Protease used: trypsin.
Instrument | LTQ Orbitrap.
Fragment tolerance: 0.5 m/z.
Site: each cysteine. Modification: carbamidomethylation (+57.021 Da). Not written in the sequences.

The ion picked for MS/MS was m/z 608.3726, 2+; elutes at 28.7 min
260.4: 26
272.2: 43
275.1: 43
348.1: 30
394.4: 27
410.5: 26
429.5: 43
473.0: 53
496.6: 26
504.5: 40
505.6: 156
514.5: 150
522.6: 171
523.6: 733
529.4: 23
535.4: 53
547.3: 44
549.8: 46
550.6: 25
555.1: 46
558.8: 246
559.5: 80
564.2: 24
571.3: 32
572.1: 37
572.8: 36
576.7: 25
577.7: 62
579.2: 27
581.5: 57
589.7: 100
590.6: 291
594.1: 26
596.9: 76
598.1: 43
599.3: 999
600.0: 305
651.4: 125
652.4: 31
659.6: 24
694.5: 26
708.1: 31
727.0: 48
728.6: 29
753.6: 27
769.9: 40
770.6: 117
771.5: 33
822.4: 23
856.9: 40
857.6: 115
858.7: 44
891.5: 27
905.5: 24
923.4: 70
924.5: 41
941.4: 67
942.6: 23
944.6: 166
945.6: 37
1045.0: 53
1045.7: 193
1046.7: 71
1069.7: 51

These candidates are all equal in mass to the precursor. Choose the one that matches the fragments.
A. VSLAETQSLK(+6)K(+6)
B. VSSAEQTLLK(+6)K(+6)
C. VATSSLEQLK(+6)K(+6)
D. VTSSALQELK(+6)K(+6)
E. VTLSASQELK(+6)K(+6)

Answer: C
Ion types: b and y; matched: 1 for A, 2 for B, 10 for C, 4 for D and 3 for E.

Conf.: 0.99
Marked peaks:
| m/z | ion |
|---|---|
| 770.6 | y6 |
| 857.6 | y7 |
| 944.6 | y8 |
| 1045.7 | y9 |
| 523.6 | y9²⁺ |
| 558.8 | y10²⁺ |
| 272.2 | b3 |
| 753.6 | y6-NH3 |
| 514.5 | y9-H2O²⁺ |
| 599.3 | p-H2O²⁺ |
| 771.5 | y6 iso1 |
| 858.7 | y7 iso1 |
| 945.6 | y8 iso1 |